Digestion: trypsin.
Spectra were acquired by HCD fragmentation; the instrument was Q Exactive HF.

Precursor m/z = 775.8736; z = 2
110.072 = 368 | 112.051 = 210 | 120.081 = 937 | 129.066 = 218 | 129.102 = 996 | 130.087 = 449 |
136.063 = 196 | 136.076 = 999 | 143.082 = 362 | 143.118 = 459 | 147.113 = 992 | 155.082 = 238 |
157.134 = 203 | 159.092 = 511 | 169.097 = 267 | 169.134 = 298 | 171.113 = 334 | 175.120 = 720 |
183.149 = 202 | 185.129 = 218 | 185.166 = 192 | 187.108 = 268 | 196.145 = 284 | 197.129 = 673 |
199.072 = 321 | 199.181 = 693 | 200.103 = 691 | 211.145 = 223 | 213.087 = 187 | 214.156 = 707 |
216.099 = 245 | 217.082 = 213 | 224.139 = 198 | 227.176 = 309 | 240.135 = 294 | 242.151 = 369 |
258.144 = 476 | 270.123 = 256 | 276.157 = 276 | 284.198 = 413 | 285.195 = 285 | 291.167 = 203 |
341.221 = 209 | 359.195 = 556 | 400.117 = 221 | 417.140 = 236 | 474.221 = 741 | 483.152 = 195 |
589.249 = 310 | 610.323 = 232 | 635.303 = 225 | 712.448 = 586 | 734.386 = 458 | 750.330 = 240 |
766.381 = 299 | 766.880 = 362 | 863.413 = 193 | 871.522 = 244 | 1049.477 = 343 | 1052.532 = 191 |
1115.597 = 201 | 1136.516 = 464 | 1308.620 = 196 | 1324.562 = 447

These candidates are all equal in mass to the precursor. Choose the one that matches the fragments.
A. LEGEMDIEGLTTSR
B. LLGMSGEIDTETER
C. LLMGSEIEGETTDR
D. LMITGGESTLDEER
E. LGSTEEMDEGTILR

Chosen: B (LLGMSGEIDTETER).

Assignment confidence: very high, 99%
Fragment assignments:
* 175.12 = y1
* 199.18 = a2
* 227.18 = b2
* 284.20 = b3
* 635.30 = y5
* 750.33 = y6
* 863.41 = y7
* 1049.48 = y9
* 1136.52 = y10
* 1324.56 = y12